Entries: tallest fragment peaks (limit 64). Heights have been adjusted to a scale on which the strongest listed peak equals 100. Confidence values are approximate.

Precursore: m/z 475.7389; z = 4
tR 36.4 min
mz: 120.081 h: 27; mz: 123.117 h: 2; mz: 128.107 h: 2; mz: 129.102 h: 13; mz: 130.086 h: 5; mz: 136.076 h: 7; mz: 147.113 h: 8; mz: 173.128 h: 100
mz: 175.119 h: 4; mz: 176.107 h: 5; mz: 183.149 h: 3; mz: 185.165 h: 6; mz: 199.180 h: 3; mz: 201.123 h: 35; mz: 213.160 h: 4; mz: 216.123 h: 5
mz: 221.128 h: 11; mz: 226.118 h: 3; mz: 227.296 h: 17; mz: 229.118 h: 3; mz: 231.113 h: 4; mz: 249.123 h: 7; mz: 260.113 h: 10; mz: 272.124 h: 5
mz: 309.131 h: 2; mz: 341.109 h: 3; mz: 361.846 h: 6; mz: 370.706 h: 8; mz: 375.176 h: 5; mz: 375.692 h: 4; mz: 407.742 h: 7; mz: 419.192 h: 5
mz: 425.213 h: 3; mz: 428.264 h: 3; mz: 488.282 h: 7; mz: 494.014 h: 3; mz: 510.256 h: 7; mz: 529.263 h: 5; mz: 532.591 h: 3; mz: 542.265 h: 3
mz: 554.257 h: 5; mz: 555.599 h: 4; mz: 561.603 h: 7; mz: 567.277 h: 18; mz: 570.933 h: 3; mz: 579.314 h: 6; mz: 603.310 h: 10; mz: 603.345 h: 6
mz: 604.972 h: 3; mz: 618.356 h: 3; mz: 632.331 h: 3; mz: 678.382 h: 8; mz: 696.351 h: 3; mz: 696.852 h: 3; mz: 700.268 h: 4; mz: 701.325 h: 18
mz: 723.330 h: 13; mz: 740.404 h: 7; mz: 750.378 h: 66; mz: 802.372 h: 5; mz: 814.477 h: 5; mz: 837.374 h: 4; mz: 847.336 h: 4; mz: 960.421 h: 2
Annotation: 147.113 is y1 +K | 603.345 is y5 | 740.404 is y6 +H | 370.706 is y6²⁺ | 696.351 is y11²⁺ | 510.256 is y12³⁺ +H | 529.263 is y13³⁺ +G | 567.277 is y14³⁺ +N | 604.972 is y15³⁺ +L | 201.123 is b2 +SL | 129.102 is y1-H2O | 130.086 is y1-NH3 | 173.128 is a2 | 309.131 is internal-NGH | 120.081 is imm F | 696.852 is y11²⁺ 13C
Potential peptides:
1) SLNGHEFDFIHDVNKK (prob. 99%)
Modified residues: none; Monoisotopic mass: 1898.9275 Da; Precursor mass error: -0.5 ppm; Cleavages seen: 8 of 15; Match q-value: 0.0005; Protein match: Lactadherin (MFGE8, Q08431); Precursor neutral mass: 1898.926 Da; Peptide ends: one end was not made by the enzyme; Stretches of unproven order: E6-I10, D12-K15

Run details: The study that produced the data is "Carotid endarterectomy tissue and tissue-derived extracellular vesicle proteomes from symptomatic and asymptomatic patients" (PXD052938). Sample origin: Homo sapiens. For digestion, trypsin was used. How were the spectra acquired? On Orbitrap Exploris 480, using HCD.